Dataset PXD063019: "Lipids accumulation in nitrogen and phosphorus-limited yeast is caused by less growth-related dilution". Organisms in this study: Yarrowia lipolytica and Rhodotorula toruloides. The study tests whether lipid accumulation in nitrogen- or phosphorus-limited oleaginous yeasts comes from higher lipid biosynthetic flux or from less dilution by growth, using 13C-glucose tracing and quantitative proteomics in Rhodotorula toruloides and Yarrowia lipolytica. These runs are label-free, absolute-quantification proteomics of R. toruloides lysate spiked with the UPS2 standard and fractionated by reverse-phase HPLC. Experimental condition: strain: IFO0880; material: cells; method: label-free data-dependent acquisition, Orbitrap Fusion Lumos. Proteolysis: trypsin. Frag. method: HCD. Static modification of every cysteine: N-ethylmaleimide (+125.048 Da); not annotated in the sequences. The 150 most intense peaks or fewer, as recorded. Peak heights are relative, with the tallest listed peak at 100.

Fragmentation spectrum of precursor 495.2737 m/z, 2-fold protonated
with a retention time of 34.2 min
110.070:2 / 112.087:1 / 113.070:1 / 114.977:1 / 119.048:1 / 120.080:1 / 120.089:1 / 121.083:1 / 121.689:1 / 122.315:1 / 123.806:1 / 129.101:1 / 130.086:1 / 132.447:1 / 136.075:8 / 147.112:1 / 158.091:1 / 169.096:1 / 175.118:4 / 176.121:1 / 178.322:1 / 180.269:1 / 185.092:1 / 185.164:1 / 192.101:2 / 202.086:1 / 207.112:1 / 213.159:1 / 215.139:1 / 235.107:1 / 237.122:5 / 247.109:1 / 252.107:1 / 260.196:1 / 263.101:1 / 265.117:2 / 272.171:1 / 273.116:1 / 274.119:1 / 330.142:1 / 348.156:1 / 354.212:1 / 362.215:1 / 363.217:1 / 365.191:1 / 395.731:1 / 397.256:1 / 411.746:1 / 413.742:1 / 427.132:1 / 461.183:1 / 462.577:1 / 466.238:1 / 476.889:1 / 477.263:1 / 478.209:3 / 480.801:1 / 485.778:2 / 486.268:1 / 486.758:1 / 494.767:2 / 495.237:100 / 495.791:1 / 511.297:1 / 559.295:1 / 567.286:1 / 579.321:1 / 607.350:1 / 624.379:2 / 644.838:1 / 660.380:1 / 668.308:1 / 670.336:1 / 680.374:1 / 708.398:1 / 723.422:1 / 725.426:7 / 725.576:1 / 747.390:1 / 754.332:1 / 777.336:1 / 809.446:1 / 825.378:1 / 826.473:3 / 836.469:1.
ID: YTTLNHIK, 95%; or YTTLNHLK, 5%
Theoretical neutral mass: 988.5342 Da
Mass error: -1.3 ppm
Cleavages seen: 7 of 7
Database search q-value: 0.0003
Measured neutral mass: 988.533 Da
Residues the ladder does not order: none
Fragment ions (best match): 110.070 immonium H | 129.101 y1-H2O | 130.086 y1-NH3 | 136.075 immonium Y | 147.112 y1 | 215.139 int TL | 237.122 a2 | 247.109 b2-H2O | 252.107 int NH | 260.196 y2 | 265.117 b2 | 348.156 b3-H2O | 354.212 y6-H2O++ | 363.217 y6++ | 365.191 int LNH | 397.256 y3 | 413.742 y7++ | 466.238 int TLNH | 486.268 precursor-H2O++ | 486.758 precursor-NH3++ | 511.297 y4 | 607.350 y5-NH3 | 624.379 y5 | 708.398 y6-NH3 | 725.426 y6 | 809.446 y7-NH3 | 826.473 y7